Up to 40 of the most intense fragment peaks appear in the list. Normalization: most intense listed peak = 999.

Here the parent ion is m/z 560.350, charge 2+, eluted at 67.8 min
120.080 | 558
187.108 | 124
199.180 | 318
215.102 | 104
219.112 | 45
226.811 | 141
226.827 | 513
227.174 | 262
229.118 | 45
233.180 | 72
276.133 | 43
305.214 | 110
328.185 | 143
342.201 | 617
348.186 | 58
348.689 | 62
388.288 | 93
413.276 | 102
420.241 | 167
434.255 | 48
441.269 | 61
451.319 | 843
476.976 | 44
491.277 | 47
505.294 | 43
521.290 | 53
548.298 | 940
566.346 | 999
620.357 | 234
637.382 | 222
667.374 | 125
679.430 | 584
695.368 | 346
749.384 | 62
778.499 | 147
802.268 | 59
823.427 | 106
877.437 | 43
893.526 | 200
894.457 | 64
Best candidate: LLDVLDK(tmtpro) (confidence 99%)
Modified residues: a TMTpro tag on K7
Share of listed intensity explained: 53%
Bonds covered: 5 of 6
Annotated peaks: 187.108 (internal-DV-CO), 199.180 (a2), 215.102 (internal-DV), 227.174 (b2), 229.118 (internal-LD), 305.214 (intact tag), 328.185 (internal-LDV), 342.201 (b3), 413.276 (a4), 441.269 (b4), 451.319 (y1), 566.346 (y2), 679.430 (y3), 778.499 (y4), 893.526 (y5)

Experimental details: Peptides were produced with trypsin as the protease. The mass spectrometer was Orbitrap Fusion Lumos.